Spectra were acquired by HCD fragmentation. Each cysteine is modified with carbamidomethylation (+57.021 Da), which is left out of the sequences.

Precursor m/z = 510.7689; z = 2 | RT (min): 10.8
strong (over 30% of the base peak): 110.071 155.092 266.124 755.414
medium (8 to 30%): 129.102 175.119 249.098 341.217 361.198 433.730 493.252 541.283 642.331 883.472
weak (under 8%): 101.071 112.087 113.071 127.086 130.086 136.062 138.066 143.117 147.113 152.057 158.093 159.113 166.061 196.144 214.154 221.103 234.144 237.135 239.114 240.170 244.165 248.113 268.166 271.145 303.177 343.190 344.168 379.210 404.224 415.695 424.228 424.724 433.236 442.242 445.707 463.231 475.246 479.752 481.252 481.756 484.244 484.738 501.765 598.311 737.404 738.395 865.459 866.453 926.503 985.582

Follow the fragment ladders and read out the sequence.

Precursor m/z 510.7689, charge 2+, neutral mass 1019.523 Da.

Series: y; read from: C-terminus; start: water plus a proton (19.018):
y1 175.119: +156.101 = R
y ion 303.177: +128.058 = a gap consistent with Q, or A + G
y ion 404.224: +101.047 = T
y ion 541.283: +137.059 = H
y ion 642.331: +101.048 = T
y ion 755.414: +113.083 = L/I
y ion 883.472: +128.058 = Q
How far from the last y ion to MH+? 137.06 = H

Series: b; read from: N-terminus; start: a proton (1.007):
b2 266.124: +265.117 = a gap consistent with H + Q
b3 379.210: +113.086 = L/I

Partial sequence: HQLTHT<gap 128.058>R. I and L are not distinguished.

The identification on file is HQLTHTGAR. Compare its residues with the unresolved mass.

GA accounts for the 128.058 gap (calc. 128.059).
Its calculated mass is 1019.526 Da, and the precursor gives 1019.523.

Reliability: 0.99
Marked peaks: immonium Q = 101.071; immonium H = 110.071; immonium R-17 = 112.087; y1-17 = 158.093; y1 = 175.119; internal TH-18 = 221.103; internal TH = 239.114; b2-18 = 248.113; b2-17 = 249.098; b2 = 266.124; y5^2 = 271.145; y3 = 303.177; b3-18 = 361.198; b3 = 379.210; y4 = 404.224; y8-18^2 = 433.236; y8-17^2 = 433.730; y8^2 = 442.242; b4-17 = 463.231; parent-18^2 = 501.765; y5 = 541.283; y6 = 642.331; y7-18 = 737.404; y7-17 = 738.395; y7 = 755.414; y8-18 = 865.459; y8-17 = 866.453; y8 = 883.472